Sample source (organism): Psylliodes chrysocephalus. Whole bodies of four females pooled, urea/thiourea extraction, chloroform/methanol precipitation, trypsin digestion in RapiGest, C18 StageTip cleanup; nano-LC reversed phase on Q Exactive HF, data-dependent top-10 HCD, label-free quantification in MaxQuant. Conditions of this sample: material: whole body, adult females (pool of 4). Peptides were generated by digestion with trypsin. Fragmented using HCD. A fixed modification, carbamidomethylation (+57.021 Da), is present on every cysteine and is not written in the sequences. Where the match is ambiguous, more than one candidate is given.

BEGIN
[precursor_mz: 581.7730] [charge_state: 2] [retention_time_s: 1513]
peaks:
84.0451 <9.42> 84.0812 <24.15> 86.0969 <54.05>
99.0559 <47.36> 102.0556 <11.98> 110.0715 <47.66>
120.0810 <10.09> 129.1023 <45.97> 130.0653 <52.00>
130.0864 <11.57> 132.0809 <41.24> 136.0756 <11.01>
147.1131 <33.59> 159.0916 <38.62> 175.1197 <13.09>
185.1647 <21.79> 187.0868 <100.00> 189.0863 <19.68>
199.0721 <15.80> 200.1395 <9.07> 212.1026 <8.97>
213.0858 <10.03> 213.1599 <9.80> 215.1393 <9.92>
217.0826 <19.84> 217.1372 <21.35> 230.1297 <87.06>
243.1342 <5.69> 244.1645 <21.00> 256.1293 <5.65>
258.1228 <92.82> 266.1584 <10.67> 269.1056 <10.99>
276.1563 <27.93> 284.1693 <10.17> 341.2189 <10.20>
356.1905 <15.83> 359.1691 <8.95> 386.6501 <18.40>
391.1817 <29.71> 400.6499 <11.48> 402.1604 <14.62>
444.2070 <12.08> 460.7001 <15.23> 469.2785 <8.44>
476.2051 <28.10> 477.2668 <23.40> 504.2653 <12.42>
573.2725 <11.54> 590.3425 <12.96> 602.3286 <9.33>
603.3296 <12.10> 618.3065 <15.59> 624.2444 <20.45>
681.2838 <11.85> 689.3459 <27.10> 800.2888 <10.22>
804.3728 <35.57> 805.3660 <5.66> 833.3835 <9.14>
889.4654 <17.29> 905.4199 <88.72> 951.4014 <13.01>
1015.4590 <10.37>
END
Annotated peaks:
- 147.1131: y1 +K
- 276.1563: y2 +E
- 391.1817: y3 +D
- 504.2653: y4 +I
- 618.3065: y5 +N
- 689.3459: y6 +A
- 804.3728: y7 +D
- 905.4199: y8 +T
- 258.1228: b2 +AW
- 359.1691: b3 +T
- 129.1023: y1-H2O
- 130.0864: y1-NH3
- 444.2070: y8-H2O++
- 230.1297: a2
- 402.1604: internal TDAN
- 84.0451: imm. E-H2O
- 84.0812: imm. K-NH3
- 86.0969: imm. L/I
- 102.0556: imm. E
- 159.0916: imm. W
What it could be: {"AWTDANIDEK": "high, 99%"}
Modified residues: none
Calculated mass: 1161.5302 Da
Error: +1.1 ppm
Backbone bonds with an ion: 8 of 9
Source protein: Large ribosomal subunit protein eL14 (PSYICH_LOCUS13605, A0A9P0D647)
Protein's organism: Psylliodes chrysocephalus
Observed mass: 1161.531 Da
Order not fixed by the main ion series: A1-W2